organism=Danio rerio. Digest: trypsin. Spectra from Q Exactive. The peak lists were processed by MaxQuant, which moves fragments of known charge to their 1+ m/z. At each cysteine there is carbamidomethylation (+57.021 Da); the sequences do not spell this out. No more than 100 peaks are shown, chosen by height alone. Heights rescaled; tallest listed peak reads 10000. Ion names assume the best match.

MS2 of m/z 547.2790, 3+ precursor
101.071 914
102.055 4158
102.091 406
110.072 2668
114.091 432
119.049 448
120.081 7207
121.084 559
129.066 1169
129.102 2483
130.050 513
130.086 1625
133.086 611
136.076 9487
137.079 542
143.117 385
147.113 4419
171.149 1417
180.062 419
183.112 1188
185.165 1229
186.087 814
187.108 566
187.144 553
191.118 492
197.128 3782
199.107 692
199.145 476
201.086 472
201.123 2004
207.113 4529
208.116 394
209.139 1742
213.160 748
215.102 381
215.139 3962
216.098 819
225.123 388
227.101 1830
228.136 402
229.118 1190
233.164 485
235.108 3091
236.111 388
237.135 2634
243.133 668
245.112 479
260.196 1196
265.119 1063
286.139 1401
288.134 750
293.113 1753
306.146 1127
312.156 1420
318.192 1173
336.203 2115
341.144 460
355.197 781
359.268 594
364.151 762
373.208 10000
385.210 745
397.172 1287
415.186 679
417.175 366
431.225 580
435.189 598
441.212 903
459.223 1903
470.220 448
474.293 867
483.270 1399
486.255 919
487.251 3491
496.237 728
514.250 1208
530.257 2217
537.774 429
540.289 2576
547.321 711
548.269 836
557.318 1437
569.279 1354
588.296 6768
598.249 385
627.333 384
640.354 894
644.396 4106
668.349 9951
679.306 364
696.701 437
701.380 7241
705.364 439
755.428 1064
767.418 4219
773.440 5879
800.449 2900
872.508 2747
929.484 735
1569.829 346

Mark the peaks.
373.208 y3, 136.076 immonium Y, 701.380 y6, 120.081 immonium F, 588.296 y5, 207.113 int. SF-28, 147.113 y1, 102.055 a1, 215.139 a2, 487.251 y4, 235.108 int. SF, 800.449 y7, 129.102 y1-18, 530.257 b5-18, 201.123 int. IS, 459.223 b4-18, 227.101 int. PE, 293.113 int. YE, 130.086 y1-17, 312.156 b3-18, 286.139 y5-17^2, 185.165 int. VL-28, 229.118 int. EV, 183.112 int. IS-18, 306.146 int. SFA, 265.119 int. YE-28, 216.098 int. TN, 355.197 y3-18, 364.151 int. AYE, 288.134 int. SFA-18, 213.160 int. VL, 929.484 y8, 199.107 int. PE-28, 243.133 b2, 187.108 y3^2, 121.084 immonium F+i, 137.079 immonium Y+i, 341.144 int. NPE, 470.220 y4-17, 537.774 y9-18^2, 208.116 int. SF-28+i, 225.123 b2-18, 236.111 int. SF+i

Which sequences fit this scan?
{"EISFAYEVLTNPEK": "99%"}

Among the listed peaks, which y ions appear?
y1, y3, y4, y5, y6, y7 and y8.

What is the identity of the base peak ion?
That peak, m/z 373.208, is y3: the last 3 residues (PEK), charge 1+.